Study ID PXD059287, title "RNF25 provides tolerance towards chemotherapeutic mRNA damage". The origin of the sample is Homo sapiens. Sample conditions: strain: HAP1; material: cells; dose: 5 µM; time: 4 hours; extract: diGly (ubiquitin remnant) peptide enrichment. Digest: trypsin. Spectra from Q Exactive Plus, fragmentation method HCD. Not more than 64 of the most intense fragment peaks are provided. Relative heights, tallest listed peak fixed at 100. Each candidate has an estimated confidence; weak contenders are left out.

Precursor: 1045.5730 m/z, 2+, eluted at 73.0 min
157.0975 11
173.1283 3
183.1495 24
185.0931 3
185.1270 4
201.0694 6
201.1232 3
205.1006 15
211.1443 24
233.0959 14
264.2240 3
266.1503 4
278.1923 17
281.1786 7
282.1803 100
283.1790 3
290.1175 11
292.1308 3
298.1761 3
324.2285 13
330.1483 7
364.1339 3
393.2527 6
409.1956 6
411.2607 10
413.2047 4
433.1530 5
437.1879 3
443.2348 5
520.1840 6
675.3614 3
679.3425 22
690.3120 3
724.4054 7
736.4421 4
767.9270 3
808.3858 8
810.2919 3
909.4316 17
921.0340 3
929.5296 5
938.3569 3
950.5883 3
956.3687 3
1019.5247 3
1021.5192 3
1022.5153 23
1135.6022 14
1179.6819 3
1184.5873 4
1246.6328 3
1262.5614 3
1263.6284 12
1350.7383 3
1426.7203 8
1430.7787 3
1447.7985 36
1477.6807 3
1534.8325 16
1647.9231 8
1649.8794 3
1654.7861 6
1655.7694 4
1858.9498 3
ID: TMPILSPGNTQTLTELELK[+4.0251]
Conf.: very high
Close rivals: none close
Calculated monoisotopic mass: 2089.1279 Da; Share of listed intensity explained: 28%; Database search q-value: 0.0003; Species: Homo sapiens
Peak annotations:
a2	205.1006
b2	233.0959
y2	264.2240
internal-LSP	298.1761
internal-PIL	324.2285
b3	330.1483
internal-PILS	411.2607
b4	443.2348
y13(2+)	724.4054
y6	736.4421
y14(2+)	767.9270
y17(2+)	929.5296
y8	950.5883
y10	1179.6819
y12	1350.7383
y13-NH3	1430.7787
y13	1447.7985
y14	1534.8325
y15	1647.9231